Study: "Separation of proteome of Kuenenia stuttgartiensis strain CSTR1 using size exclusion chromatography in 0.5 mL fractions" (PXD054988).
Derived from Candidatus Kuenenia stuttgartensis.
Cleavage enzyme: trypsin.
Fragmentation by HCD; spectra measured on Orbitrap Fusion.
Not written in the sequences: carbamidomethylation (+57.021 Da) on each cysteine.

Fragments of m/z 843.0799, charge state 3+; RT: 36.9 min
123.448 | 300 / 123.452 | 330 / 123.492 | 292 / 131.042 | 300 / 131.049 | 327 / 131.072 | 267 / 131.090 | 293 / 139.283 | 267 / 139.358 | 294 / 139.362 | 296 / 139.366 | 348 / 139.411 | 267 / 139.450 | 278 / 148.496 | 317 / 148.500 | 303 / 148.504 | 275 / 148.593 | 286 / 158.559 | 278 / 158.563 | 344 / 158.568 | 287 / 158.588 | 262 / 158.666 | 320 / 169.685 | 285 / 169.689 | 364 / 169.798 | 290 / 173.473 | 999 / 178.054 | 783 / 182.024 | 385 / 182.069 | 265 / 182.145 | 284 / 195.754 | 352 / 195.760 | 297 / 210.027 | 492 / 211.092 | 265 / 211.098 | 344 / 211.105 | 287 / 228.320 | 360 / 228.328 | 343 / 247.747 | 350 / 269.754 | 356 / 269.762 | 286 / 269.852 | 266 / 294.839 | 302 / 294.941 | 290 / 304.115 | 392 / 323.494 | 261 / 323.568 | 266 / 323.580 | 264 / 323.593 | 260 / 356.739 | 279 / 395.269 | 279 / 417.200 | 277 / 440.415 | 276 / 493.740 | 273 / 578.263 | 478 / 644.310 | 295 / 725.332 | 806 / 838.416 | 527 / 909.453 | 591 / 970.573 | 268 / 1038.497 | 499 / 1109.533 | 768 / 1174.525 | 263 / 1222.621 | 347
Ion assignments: [(304.115, "b3"), (417.200, "b4"), (578.263, "y5"), (725.332, "y6"), (838.416, "y7"), (909.453, "y8"), (1038.497, "y9"), (1109.533, "y10"), (1174.525, "b13-H2O"), (1222.621, "y11")]
Call: TSDIAGDGTTTATILAEAIFNEGMK (90%)
Mods: none
Monoisotopic mass: 2526.2159 Da
Mass error: +0.8 ppm
Share of listed intensity explained: 22%
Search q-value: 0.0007
Protein match: Chaperonin GroEL (groEL, Q1PY41)
Protein positions: 81-105
Protein's organism: Kuenenia stuttgartiensis
Residues whose order the peaks leave open: T1-D3, A5-I14, N21-K25